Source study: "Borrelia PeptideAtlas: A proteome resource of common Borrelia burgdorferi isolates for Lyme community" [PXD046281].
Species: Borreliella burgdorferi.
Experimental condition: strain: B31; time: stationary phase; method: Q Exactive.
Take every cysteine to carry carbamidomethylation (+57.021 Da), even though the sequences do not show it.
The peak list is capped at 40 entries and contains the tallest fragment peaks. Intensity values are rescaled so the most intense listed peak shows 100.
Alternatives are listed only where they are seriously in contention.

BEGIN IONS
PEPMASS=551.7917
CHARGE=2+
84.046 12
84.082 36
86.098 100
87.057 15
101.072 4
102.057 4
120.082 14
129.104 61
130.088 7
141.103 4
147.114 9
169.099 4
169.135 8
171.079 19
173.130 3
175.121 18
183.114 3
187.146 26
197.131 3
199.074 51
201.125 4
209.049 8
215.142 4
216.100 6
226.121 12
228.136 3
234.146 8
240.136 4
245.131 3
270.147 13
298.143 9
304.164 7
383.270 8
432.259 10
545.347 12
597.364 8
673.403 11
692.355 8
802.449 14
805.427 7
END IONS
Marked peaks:
84.05 Imm-E-H2O
84.08 Imm-K-NH3
86.10 Imm-L/I
101.07 Imm-Q
102.06 Imm-E
175.12 y_1
304.16 y_2
432.26 y_3
545.35 y_4
673.40 y_5
802.45 y_6
Ranking: {"GN[Deamidated]KEQIKER": "95%"}
PTMs: deamidation on N2
Mass error: -8.1 ppm
Backbone bonds with an ion: 6 of 8
Neutral mass: 1101.569 Da
Residues the ladder does not order: G1-K3